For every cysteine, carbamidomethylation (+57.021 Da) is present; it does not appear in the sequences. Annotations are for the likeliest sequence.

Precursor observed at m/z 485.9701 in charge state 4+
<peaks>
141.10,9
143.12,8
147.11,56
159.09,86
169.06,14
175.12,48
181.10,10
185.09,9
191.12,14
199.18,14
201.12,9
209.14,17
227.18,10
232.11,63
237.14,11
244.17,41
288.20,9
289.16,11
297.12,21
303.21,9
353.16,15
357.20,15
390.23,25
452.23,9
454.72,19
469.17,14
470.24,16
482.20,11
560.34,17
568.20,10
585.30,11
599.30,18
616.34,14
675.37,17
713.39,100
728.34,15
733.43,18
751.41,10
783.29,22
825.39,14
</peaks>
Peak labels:
147.11 y1
159.09 immonium W
185.09 int(PS)
244.17 y2
353.16 b3
357.20 y6(2+)
470.24 int(PSRE)
482.20 b4
616.34 y5
713.39 y6
783.29 b7
Peptide: TNHEADDWCVPSREPK [90%]
Mods: only the fixed ones
Calculated mass: 1939.8483 Da
Precursor error: +1.6 ppm
Explained intensity: 45%
Species: Rattus norvegicus
Measured neutral mass: 1939.851 Da
Residues whose order the peaks leave open: T1-H3, A5-D7, W8-V10, S12-E14
Further peaks fit a co-eluting peptide: M(+15.99)PEFYNR, 2+, precursor 486.72. Ions: y1 175.12, y2 289.16, y3 452.23, y4 599.30, y5 728.34, y6 825.39

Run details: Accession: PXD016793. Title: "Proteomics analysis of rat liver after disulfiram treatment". This sample is of Rattus norvegicus origin. For digestion, trypsin was used. Instrument used: Q Exactive. Fragmentation used: HCD.